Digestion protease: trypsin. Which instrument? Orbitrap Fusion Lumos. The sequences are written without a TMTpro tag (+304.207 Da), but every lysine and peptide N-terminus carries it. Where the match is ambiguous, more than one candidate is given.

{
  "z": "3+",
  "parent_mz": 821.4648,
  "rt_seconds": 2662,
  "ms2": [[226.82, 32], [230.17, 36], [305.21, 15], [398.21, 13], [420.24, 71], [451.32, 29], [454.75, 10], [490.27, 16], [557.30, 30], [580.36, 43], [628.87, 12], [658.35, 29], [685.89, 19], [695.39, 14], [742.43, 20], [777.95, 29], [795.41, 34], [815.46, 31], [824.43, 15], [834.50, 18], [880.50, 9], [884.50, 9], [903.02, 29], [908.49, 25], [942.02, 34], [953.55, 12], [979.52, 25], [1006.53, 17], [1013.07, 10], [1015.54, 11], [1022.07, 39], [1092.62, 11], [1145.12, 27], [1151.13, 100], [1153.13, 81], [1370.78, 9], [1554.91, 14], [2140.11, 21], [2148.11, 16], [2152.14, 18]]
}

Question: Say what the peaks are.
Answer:
m/z 451.32: y1
m/z 580.36: y2
m/z 695.39: y3
m/z 824.43: y4
m/z 628.87: y5²⁺
m/z 1370.78: y6
m/z 685.89: y6²⁺
m/z 742.43: y7²⁺
m/z 1554.91: y8
m/z 777.95: y8²⁺
m/z 834.50: y9²⁺
m/z 903.02: y10²⁺
m/z 953.55: y11²⁺
m/z 1022.07: y12²⁺
m/z 420.24: b1
m/z 557.30: b2
m/z 658.35: b3
m/z 795.41: b4
m/z 398.21: b4²⁺
m/z 908.49: b5
m/z 454.75: b5²⁺
m/z 979.52: b6
m/z 490.27: b6²⁺
m/z 1092.62: b7
m/z 884.50: b10²⁺
m/z 942.02: b11²⁺
m/z 1006.53: b12²⁺
m/z 1013.07: y12-H2O²⁺
m/z 880.50: a5
m/z 815.46: precursor-H2O³⁺
m/z 305.21: whole tag

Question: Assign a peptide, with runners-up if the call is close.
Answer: {"DHTHLALNKEDEK": 0.99}